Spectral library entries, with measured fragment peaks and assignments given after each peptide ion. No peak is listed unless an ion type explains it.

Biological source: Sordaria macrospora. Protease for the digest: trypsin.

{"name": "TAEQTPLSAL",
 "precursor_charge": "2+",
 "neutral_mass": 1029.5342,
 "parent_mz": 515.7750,
 "peak_list": [[74.061, 6, "a1"], [84.045, 3, "imm E-H2O"], [86.097, 99, "imm L/I"], [101.071, 5, "imm Q"], [131.081, 21, "SA-CO internal"], [132.102, 100, "y1"], [141.066, 2, "SA-H2O internal"], [145.097, 23, "a2"], [159.076, 39, "SA internal"], [173.092, 34, "b2"], [183.149, 18, "PL-CO internal"], [201.087, 6, "AE internal"], [201.122, 2, "LS internal"], [203.139, 57, "y2"], [211.143, 15, "PL internal"], [212.103, 7, "QT-H2O internal"], [230.113, 7, "QT internal"], [240.098, 10, "EQ-H2O internal"], [258.107, 9, "EQ internal"], [280.165, 25, "PLS-H2O internal"], [290.171, 9, "y3"], [298.175, 13, "PLS internal"], [302.134, 10, "b3"], [312.192, 6, "TPL internal"], [329.145, 6, "AEQ internal"], [341.146, 12, "EQT-H2O internal"], [359.154, 7, "EQT internal"], [369.212, 7, "PLSA internal"], [412.181, 3, "b4-H2O"], [430.193, 14, "b4"], [482.295, 4, "y5-H2O"], [500.308, 21, "y5"], [513.230, 24, "b5-H2O"], [531.240, 40, "b5"], [601.352, 2, "y6"], [610.284, 11, "b6-H2O"], [628.294, 9, "b6"], [723.360, 3, "b7-H2O"], [810.405, 11, "b8-H2O"]]}
Chance of being right: 99%